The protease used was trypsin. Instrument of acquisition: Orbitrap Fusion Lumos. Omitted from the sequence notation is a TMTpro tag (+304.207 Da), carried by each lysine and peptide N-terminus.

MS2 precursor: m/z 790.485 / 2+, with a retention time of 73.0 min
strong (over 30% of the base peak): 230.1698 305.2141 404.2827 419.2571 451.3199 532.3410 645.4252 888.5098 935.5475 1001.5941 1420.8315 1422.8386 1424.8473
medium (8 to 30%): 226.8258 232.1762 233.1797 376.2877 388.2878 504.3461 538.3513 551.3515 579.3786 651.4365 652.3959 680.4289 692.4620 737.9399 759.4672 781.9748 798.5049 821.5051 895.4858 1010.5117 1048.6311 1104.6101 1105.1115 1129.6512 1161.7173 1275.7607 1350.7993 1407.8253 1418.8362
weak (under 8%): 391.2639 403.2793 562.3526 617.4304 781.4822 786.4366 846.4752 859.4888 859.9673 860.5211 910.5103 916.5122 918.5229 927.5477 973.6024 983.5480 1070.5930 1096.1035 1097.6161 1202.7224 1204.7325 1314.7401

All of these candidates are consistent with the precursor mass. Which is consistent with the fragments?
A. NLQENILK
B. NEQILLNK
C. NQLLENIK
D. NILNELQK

D. Totals of matched b and y ions: 6 for A, 4 for B, 4 for C and 14 for D.

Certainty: 99%
Ions assigned: [(305.2141, "cleaved tag"), (391.2639, "a1"), (419.2571, "b1"), (451.3199, "y1"), (504.3461, "a2"), (532.3410, "b2"), (562.3526, "y2-NH3"), (579.3786, "y2"), (617.4304, "a3"), (645.4252, "b3"), (692.4620, "y3"), (759.4672, "b4"), (781.4822, "precursor-H2O 2+"), (781.9748, "precursor-NH3 2+"), (821.5051, "y4"), (860.5211, "a5"), (888.5098, "b5"), (918.5229, "y5-NH3"), (935.5475, "y5"), (973.6024, "a6"), (1001.5941, "b6"), (1048.6311, "y6"), (1129.6512, "b7"), (1161.7173, "y7")]
Likely co-fragmented peptide: VFTGADDKEFLSK, 3+, precursor 790.46. Ions: y2 538.3513, b2 551.3515, y3 651.4365, b3 652.3959, y4 798.5049, b6 895.4858, y5 927.5477, b7 1010.5117